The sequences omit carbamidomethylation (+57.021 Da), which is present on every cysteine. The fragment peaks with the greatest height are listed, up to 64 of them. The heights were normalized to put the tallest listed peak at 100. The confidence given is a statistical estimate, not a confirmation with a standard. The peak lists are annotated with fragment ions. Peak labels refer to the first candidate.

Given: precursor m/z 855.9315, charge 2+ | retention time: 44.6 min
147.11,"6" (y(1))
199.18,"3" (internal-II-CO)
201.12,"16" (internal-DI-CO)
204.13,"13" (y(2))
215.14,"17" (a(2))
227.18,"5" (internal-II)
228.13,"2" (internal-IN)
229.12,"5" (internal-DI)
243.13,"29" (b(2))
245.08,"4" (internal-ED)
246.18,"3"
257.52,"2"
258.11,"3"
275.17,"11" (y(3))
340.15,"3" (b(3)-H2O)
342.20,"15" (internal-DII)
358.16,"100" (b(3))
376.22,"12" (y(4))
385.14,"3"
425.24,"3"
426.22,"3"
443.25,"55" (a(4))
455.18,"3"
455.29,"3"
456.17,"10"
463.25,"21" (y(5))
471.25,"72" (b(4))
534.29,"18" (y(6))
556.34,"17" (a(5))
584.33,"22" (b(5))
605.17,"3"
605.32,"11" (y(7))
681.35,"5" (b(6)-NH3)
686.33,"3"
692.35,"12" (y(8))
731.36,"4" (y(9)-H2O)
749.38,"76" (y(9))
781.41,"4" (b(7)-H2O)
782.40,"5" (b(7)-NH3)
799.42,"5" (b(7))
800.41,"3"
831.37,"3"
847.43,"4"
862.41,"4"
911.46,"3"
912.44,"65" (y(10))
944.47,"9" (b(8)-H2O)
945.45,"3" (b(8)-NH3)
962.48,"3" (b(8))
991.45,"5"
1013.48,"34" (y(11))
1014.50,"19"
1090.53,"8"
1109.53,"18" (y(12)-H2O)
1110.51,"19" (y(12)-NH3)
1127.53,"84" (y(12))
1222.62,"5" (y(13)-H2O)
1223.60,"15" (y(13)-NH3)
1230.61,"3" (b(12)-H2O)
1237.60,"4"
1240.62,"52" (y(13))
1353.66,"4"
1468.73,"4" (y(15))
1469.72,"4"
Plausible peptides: {"LEDIINTYGSAASTAGK": "almost certain"}
PTMs: none; Monoisotopic mass: 1709.8472 Da; Bond coverage: 15 of 16; Source protein: Beta-taxilin (TXLNB, Q8N3L3); Location: 63-79; Protein's organism: Homo sapiens; Neutral mass: 1709.848 Da; Residues whose order the peaks leave open: L1-E2

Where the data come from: Sampled organism(s): Homo sapiens. Acquired with HCD fragmentation.